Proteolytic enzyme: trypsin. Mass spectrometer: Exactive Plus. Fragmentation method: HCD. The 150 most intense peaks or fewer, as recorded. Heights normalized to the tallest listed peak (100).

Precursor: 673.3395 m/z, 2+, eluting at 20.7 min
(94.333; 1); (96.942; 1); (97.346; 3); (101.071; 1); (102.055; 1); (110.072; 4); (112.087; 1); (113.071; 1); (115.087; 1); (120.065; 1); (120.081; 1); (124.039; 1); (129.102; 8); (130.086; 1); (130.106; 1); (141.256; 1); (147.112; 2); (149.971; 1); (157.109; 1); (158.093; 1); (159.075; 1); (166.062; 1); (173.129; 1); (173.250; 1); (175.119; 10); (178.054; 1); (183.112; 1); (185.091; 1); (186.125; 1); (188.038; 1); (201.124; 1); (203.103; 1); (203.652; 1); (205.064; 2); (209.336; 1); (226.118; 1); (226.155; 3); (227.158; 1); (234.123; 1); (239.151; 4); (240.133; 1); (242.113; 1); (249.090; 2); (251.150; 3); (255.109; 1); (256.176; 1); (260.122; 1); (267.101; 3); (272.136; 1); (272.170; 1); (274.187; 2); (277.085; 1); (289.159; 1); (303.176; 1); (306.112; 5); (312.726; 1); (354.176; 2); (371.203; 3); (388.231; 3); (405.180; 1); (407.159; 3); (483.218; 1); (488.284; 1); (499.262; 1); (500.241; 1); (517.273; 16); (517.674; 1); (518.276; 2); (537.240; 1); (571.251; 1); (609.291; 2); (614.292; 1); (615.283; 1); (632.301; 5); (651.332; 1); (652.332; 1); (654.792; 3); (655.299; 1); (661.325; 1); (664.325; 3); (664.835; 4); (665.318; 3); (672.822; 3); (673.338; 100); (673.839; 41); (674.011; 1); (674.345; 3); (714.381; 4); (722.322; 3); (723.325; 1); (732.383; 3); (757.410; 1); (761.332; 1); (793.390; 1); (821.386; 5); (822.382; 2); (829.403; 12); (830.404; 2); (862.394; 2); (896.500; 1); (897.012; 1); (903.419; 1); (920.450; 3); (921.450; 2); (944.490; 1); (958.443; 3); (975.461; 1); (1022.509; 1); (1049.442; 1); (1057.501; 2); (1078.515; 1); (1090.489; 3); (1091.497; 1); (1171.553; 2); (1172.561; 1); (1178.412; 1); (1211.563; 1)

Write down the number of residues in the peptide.
Length: 11 residues.

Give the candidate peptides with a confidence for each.
VRDLTEDEVNR (confidence 0.99)

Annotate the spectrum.
175.119 is y1, 289.159 is y2, 388.231 is y3, 517.273 is y4, 632.301 is y5, 761.332 is y6, 862.394 is y7, 975.461 is y8, 1090.489 is y9, 256.176 is b2, 371.203 is b3, 714.381 is b6, 829.403 is b7, 958.443 is b8, 1057.501 is b9, 1171.553 is b10, 157.109 is y1-H2O, 158.093 is y1-NH3, 272.136 is y2-NH3, 499.262 is y4-H2O, 500.241 is y4-NH3, 614.292 is y5-H2O, 615.283 is y5-NH3, 537.240 is y9-NH3^2, 239.151 is b2-NH3, 354.176 is b3-NH3, 664.325 is precursor-H2O^2, 664.835 is precursor-NH3^2, 673.338 is precursor^2, 102.055 is E immonium, 112.087 is R-NH3 immonium, 518.276 is y4 isotope, 673.839 is precursor^2 isotope, 674.345 is precursor^2 2nd isotope, 830.404 is b7 isotope, 1091.497 is y9 isotope, 1172.561 is b10 isotope

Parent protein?
Small ribosomal subunit protein uS13 (rpsM, Q2RFS3), residues 45 to 55.